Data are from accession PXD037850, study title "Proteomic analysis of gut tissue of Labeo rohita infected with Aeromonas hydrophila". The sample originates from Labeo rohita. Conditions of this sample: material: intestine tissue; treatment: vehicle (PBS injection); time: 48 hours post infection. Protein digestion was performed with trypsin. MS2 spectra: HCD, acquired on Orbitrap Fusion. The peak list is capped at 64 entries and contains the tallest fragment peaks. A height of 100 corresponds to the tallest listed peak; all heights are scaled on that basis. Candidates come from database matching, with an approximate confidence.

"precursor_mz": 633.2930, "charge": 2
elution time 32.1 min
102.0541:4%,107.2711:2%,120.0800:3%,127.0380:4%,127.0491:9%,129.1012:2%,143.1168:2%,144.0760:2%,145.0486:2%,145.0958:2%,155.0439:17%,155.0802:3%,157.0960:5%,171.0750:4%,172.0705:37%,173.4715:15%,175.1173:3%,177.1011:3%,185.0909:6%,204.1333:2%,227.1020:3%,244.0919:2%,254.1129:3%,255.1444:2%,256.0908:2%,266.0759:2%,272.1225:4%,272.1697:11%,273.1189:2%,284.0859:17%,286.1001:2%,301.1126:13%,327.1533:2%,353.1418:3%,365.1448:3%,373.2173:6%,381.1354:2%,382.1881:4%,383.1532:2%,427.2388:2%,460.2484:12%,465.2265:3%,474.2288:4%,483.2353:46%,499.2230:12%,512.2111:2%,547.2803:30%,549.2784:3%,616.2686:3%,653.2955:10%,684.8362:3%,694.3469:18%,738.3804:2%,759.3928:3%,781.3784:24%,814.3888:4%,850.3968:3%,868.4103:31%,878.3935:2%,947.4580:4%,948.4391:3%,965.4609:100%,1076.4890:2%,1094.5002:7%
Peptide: GNEPSSFSSTPR
Chance of being right: 99%
Not ruled out: none found
Modifications: none | Calculated mass: 1264.5684 Da | Explained intensity: 79% | Cleavages seen: 10 of 11 | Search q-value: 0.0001 | Protein: Myosin-11-like isoform X1 (ROHU_015601, A0A498NNZ3) | Species: Labeo rohita | Residues the ladder does not order: G1-N2
Marked peaks: y(1)+ at 175.12, y(2)+ at 272.17, y(3)+ at 373.22, y(4)+ at 460.25, y(5)+ at 547.28, y(6)+ at 694.35, y(7)+ at 781.38, y(8)+ at 868.41, y(9)+ at 965.46, y(9)++ at 483.24, y(10)+ at 1094.50, b(2)+ at 172.07, b(3)+ at 301.11, y(2)-NH3+ at 255.14, y(7)-H2O++ at 382.19, y(8)-H2O+ at 850.40, y(9)-H2O+ at 947.46, y(9)-NH3+ at 948.44, y(9)-H2O++ at 474.23, y(10)-H2O+ at 1076.49, b(2)-NH3+ at 155.04, b(3)-NH3+ at 284.09, b(4)-NH3+ at 381.14, a(2)+ at 144.08, a(3)+ at 273.12, int. PS-CO at 157.10, int. PS at 185.09, int. EP at 227.10, int. NE at 244.09, int. PSS-H2O at 254.11, int. PSS at 272.12, imm. E at 102.05, imm. F at 120.08